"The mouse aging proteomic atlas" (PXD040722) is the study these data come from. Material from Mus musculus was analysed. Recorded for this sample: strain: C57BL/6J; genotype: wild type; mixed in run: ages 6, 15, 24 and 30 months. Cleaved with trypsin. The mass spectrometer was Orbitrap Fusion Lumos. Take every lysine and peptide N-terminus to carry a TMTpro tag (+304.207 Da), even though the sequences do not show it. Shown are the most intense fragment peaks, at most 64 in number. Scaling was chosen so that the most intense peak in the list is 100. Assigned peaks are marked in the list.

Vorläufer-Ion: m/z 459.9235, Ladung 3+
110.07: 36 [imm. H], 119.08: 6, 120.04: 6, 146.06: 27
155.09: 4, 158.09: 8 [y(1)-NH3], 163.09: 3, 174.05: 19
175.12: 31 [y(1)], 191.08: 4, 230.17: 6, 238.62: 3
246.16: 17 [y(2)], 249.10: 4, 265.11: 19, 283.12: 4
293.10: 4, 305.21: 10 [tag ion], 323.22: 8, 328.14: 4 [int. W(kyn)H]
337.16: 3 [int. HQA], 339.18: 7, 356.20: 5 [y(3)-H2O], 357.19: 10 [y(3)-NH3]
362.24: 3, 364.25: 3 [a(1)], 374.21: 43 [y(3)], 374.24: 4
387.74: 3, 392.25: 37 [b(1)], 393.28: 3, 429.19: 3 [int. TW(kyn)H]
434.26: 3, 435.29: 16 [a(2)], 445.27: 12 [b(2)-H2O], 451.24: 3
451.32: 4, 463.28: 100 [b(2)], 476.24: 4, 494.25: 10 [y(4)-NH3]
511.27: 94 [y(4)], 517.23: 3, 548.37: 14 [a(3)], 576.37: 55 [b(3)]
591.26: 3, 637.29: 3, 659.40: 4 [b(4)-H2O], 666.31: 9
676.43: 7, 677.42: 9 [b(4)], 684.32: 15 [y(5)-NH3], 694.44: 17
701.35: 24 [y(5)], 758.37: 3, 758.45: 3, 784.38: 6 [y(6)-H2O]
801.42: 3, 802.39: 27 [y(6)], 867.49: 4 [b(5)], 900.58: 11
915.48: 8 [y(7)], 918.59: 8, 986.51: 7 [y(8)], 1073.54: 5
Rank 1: SALTW(kyn)HQAR
Match probability: 0.90
Other candidates: n/a
Modifications: oxidation to kynurenine on W5
Theoretical neutral mass: 1376.7485 Da
Precursor mass error: +0.1 ppm
Share of listed intensity explained: 73%
Bonds covered: 8 of 8
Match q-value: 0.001
Source protein: Macrophage mannose receptor 1 (Mrc1, Q61830)
Location: 236-244
Protein's organism: Mus musculus
Precursor neutral mass: 1376.749 Da